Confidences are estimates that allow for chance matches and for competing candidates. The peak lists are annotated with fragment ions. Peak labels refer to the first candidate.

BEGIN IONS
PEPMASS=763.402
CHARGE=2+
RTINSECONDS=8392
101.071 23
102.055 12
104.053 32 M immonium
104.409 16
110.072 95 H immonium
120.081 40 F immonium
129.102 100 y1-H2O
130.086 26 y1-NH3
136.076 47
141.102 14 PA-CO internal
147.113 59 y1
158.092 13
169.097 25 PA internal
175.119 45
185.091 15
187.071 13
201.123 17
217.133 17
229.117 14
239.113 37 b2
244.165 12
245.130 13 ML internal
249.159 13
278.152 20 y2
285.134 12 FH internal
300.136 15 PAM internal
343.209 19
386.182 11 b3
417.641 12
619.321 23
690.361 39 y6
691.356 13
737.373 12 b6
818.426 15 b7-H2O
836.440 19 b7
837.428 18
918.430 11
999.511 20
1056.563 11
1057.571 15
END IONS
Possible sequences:
1) HTFHTLVPAMLMK: 0.99
Mods: none
Bonds covered: 6 of 12
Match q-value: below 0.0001
Source protein: Glutathione hydrolase proenzyme (ggt_1, A0ABR4RG73)
Location: 424-436

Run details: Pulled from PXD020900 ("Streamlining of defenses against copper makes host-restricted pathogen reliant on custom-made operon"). Organism of origin: Bordetella bronchiseptica. Proteolysis: trypsin. Spectra were acquired on Q Exactive.